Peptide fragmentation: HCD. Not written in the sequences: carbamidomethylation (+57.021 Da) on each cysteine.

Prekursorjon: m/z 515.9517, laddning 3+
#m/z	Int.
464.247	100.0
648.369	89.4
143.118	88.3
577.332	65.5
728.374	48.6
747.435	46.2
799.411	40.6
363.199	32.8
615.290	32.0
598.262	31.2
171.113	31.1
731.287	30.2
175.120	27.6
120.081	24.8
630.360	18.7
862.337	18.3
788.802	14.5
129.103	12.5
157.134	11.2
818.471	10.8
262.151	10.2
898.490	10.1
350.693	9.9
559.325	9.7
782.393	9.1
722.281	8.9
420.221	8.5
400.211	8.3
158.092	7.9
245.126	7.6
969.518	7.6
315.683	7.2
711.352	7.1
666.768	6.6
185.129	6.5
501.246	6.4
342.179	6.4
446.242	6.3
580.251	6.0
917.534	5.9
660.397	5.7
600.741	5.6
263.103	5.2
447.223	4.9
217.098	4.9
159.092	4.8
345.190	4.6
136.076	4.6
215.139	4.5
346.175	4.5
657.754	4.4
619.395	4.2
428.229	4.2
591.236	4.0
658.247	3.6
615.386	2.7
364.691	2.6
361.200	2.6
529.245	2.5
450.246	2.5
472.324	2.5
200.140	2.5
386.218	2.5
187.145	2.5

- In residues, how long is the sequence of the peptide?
  14 residues.

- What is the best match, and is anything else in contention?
  KAWDNIAVALTTSR - 0.99

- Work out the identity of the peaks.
  143.118 = internal-AV-28; 157.134 = internal-IA-28; 158.092 = y1-17; 159.092 = immonium W; 171.113 = internal-AV; 175.120 = y1; 185.129 = internal-IA; 187.145 = internal-LT-28; 200.140 = b2; 215.139 = internal-LT; 245.126 = y2-17; 262.151 = y2; 315.683 = y6-18^2+; 345.190 = y3-18; 346.175 = y3-17; 363.199 = y3; 364.691 = b6^2+; 386.218 = b3; 400.211 = b7^2+; 447.223 = y4-17; 464.247 = y4; 501.246 = b4; 529.245 = internal-WDNI; 559.325 = y5-18; 577.332 = y5; 598.262 = b5-17; 615.290 = b5; 630.360 = y6-18; 648.369 = y6; 711.352 = b6-17; 728.374 = b6; 747.435 = y7; 799.411 = b7; 818.471 = y8; 969.518 = b9

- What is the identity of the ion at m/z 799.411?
  Identity of m/z 799.411: b7 - the first 7 residues (KAWDNIA), charge 1+.